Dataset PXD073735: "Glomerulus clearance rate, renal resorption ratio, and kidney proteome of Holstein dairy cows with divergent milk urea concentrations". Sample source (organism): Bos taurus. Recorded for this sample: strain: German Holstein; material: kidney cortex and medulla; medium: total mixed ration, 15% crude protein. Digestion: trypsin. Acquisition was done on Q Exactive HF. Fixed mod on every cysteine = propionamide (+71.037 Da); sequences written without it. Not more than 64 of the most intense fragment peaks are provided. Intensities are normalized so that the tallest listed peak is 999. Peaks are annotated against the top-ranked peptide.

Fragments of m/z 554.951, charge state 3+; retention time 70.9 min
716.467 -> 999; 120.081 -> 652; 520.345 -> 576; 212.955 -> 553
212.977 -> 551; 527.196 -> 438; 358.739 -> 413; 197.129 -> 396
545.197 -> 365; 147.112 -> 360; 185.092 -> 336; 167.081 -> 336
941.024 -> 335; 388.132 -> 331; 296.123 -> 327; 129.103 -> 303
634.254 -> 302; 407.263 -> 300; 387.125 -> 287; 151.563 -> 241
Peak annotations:
147.112,y1 +K
407.263,y3 +FL
520.345,y4 +L
716.467,y6 +PV
358.739,y6++
634.254,b6
129.103,y1-H2O
545.197,b5-H2O
167.081,internal-PS-H2O
185.092,internal-PS
197.129,internal-PV
120.081,imm. F
Ranking:
#1 EM(ox)QSAAPSEPVLFLK 0.90
Modifications: oxidation on M2
Matched intensity: 64%
Cleavages seen: 5 of 14
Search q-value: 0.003
Protein match: Oxaloacetate tautomerase FAHD1, mitochondrial (FAHD1, Q2HJ98)
Protein's organism: Bos taurus
Precursor neutral mass: 1661.831 Da